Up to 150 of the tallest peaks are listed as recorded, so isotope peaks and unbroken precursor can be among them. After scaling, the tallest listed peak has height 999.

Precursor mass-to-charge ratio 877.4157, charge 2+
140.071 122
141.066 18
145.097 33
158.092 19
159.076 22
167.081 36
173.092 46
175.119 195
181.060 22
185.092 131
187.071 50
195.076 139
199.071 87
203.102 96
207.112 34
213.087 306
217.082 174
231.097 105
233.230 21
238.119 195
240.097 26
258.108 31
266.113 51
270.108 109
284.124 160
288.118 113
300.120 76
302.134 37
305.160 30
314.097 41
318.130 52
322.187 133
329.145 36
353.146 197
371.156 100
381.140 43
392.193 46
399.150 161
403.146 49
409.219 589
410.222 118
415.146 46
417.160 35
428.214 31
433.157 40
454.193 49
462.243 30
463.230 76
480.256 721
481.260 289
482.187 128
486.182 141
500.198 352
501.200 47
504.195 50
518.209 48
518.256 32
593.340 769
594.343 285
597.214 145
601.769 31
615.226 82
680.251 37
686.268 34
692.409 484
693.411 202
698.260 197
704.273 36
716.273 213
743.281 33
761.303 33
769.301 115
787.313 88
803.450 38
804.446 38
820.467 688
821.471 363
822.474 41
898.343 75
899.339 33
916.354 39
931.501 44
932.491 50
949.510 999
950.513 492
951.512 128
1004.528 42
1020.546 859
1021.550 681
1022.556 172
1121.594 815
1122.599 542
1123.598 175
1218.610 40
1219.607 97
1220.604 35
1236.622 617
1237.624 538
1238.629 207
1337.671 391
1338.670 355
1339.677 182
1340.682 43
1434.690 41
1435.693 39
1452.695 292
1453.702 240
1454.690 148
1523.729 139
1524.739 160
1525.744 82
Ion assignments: 175.12 is y1+, 322.19 is y2+, 409.22 is y3+, 480.26 is y4+, 593.34 is y5+, 692.41 is y6+, 820.47 is y7+, 949.51 is y8+, 1020.55 is y9+, 1121.59 is y10+, 1236.62 is y11+, 1337.67 is y12+, 1452.70 is y13+, 1523.73 is y14+, 231.10 is b2+, 302.13 is b3+, 417.16 is b4+, 518.21 is b5+, 158.09 is y1-NH3+, 305.16 is y2-NH3+, 392.19 is y3-NH3+, 462.24 is y4-H2O+, 463.23 is y4-NH3+, 931.50 is y8-H2O+, 932.49 is y8-NH3+, 1218.61 is y11-H2O+, 1434.69 is y13-H2O+, 213.09 is b2-H2O+, 284.12 is b3-H2O+, 399.15 is b4-H2O+, 500.20 is b5-H2O+, 615.23 is b6-H2O+, 716.27 is b7-H2O+, 787.31 is b8-H2O+, 916.35 is b9-H2O+, 203.10 is a2+, 141.07 is AS-H2O internal, 145.10 is TA-CO internal, 159.08 is AS internal, 173.09 is TA internal, 187.07 is AD internal, 199.07 is DT-H2O internal, 217.08 is DT internal, 240.10 is EQ-H2O internal, 258.11 is EQ internal, 270.11 is TAD-H2O internal, 288.12 is TAD internal, 300.12 is TDT-H2O internal, 318.13 is TDT internal, 329.15 is AEQ internal, 403.15 is ADTD internal, 428.21 is AEQV internal, 433.16 is DTDT internal, 410.22 is y3+ M+1, 481.26 is y4+ M+1, 501.20 is b5-H2O+ M+1, 594.34 is y5+ M+1, 693.41 is y6+ M+1, 821.47 is y7+ M+1, 822.47 is y7+ M+2, 950.51 is y8+ M+1, 951.51 is y8+ M+2, 1021.55 is y9+ M+1, 1022.56 is y9+ M+2, 1122.60 is y10+ M+1, 1123.60 is y10+ M+2, 1237.62 is y11+ M+1, 1238.63 is y11+ M+2, 1338.67 is y12+ M+1, 1339.68 is y12+ M+2, 1340.68 is y12+ M+3, 1435.69 is y13-H2O+ M+1, 1453.70 is y13+ M+1, 1524.74 is y14+ M+1, 1525.74 is y14+ M+2
Call: ETADTDTAEQVIASFR (0.99)
PTMs: none
Chemical formula: C73H116N20O30
Calculated mass: 1752.8166 Da
Precursor error: +0.1 ppm
Intensity explained: 85%
Cleavages seen: 14 of 15
Protein's organism: Mus musculus
Neutral mass: 1752.817 Da

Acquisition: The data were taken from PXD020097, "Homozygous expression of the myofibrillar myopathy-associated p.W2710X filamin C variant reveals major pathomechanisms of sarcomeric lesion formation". Sample species: Mus musculus. Sample details: material: soleus muscle fiber sarcoplasm, laser-microdissected; extract: tryptic digest. The proteins had been digested by trypsin. Instrument of acquisition: Q Exactive.